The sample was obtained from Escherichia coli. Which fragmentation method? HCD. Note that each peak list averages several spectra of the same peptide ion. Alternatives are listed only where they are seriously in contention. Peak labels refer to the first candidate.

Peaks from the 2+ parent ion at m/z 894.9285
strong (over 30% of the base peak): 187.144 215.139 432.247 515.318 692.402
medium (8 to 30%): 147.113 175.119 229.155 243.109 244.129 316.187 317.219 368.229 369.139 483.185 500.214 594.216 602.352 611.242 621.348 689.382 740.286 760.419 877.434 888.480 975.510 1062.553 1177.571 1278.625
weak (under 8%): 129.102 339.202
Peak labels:
147.113 → y1+
317.219 → y3+
515.318 → y5+
602.352 → y6+
689.382 → y7+
760.419 → y8+
888.480 → y10+
975.510 → y11+
1062.553 → y12+
1177.571 → y13+
1278.625 → y14+
215.139 → b2+
316.187 → b3+
129.102 → y1-H2O+
229.155 → y2-NH3+
187.144 → a2+
Proposed sequence: TITY[Dioxidation]TDSSGAASSPTAVK
Conf.: almost certain, 99%
Runners-up: -
Mods: dioxidation on Y4
Elemental formula: C74H121N19O32
Monoisotopic mass: 1787.8425 Da
Backbone bonds with an ion: 13 of 17
Protein: Flagellin (fliC, P04949)
Protein positions: 343-360
Taxon: Escherichia coli
Order not fixed by the main ion series: T1-I2, G9-A10, P14-T15, A16-V17